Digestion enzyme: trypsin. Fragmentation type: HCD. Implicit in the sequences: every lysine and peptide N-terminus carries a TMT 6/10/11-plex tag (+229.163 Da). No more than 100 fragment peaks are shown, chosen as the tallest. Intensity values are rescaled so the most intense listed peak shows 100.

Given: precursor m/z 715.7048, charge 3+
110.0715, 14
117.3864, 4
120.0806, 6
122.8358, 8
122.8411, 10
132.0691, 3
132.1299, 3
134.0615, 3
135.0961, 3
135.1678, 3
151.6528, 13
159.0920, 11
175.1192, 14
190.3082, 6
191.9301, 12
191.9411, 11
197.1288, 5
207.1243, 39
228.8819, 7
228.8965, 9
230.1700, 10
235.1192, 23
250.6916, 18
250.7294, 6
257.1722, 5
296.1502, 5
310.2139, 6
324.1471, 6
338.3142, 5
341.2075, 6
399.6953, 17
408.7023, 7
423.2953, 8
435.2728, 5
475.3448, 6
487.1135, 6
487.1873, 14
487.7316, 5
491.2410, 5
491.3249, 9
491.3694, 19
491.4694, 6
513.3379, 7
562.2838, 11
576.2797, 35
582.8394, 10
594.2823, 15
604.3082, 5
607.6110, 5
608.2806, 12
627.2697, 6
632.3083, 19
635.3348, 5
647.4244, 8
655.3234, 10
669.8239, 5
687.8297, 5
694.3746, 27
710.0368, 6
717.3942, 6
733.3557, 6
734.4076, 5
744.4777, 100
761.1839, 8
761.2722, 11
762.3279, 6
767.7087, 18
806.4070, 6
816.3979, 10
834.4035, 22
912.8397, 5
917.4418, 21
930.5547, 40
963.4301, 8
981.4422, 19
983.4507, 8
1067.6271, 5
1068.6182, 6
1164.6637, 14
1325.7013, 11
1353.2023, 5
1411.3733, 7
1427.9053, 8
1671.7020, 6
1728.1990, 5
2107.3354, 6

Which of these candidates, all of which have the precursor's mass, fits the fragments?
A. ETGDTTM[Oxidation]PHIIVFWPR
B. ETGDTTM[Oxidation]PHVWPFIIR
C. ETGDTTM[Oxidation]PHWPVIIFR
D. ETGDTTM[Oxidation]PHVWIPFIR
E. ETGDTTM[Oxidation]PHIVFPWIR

Option: C; peptide: ETGDTTM[Oxidation]PHWPVIIFR. Series b and y, matched ions: 10 for A, 10 for B, 13 for C, 11 for D and 10 for E.

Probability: 0.99
Assignments: {"y(6)": 744.48, "y(7)": 930.55, "precursor-64^3": 694.37, "b(6)": 834.40, "b(7)-64": 917.44, "b(7)": 981.44, "b(4)": 632.31, "y(9)": 1164.66, "imm H": 110.07, "y(1)": 175.12, "b(9)^2": 608.28, "imm W": 159.09, "tag ion": 230.17, "y(9)^2": 582.84, "b(6)-18": 816.40, "internal PVII": 423.30, "y(5)": 647.42, "b(7)-18": 963.43, "y(13)-17^2": 806.41, "internal PVI": 310.21, "imm F": 120.08, "precursor-17^3": 710.04, "b(5)": 733.36, "y(8)": 1067.63, "y(3)": 435.27}